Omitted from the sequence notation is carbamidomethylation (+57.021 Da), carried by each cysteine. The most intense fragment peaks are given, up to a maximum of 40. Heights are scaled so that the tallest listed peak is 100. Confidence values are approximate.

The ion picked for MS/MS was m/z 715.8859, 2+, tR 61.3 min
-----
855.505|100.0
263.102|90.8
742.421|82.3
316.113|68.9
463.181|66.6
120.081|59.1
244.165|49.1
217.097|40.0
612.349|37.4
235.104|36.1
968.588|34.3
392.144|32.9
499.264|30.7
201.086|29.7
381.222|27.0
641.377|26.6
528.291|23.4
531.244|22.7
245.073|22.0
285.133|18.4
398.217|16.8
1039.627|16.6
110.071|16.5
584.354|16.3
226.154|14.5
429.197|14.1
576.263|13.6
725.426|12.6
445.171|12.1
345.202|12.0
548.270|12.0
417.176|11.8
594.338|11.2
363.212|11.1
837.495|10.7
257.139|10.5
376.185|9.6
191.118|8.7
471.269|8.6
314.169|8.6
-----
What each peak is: 244.165 = y2, 381.222 = y3, 528.291 = y4, 641.377 = y5, 742.421 = y6, 855.505 = y7, 968.588 = y8, 1039.627 = y9, 263.102 = b2, 392.144 = b3, 463.181 = b4, 576.263 = b5, 226.154 = y2-H2O, 363.212 = y3-H2O, 837.495 = y7-H2O, 445.171 = b4-H2O, 235.104 = a2, 548.270 = a5, 201.086 = int. EA, 257.139 = int. FH-CO, 285.133 = int. FH, 314.169 = int. EAI, 316.113 = int. DEA, 398.217 = int. IFH, 429.197 = int. DEAI, 499.264 = int. TIFH, 110.071 = H immonium, 120.081 = F immonium
Ranked matches:
- FDEAILTIFHPK [0.99]
Modified residues: none
Error: -2.3 ppm
Matched intensity: 81%
Bond coverage: 9 of 11
Precursor neutral mass: 1429.757 Da
Order taken from the database: F1-D2, P11-K12

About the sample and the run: Biological source: Homo sapiens. The peptide ions were fragmented by HCD.